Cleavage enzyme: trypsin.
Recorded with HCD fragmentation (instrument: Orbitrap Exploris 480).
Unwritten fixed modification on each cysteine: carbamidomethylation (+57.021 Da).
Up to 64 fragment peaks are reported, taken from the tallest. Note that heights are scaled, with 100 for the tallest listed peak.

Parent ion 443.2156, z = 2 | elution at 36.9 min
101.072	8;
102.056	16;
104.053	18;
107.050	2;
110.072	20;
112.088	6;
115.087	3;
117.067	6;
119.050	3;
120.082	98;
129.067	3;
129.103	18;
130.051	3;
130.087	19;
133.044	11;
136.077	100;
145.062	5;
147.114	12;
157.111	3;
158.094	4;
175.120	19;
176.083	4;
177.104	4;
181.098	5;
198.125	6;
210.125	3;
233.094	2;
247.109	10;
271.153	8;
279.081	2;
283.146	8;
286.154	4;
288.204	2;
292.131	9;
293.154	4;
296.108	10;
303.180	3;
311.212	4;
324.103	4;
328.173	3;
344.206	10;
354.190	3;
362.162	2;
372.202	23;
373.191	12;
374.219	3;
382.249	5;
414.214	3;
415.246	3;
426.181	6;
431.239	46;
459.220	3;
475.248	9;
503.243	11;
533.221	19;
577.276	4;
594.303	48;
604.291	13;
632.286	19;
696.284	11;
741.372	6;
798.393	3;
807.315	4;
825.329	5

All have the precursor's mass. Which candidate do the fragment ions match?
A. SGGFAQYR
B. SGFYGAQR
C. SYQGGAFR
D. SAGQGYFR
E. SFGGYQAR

B.

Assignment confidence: 99%
Identified fragments:
imm. Q: 101.072
imm. R-NH3: 112.088
a2: 117.067
imm. F: 120.082
internal-GA: 129.067
imm. Y: 136.077
b2: 145.062
y1-H2O: 157.111
y1-NH3: 158.094
y1: 175.120
y2-NH3: 286.154
b3: 292.131
y2: 303.180
y3: 374.219
y4-NH3: 414.214
y4: 431.239
y5-NH3: 577.276
y5: 594.303
y6: 741.372
y7: 798.393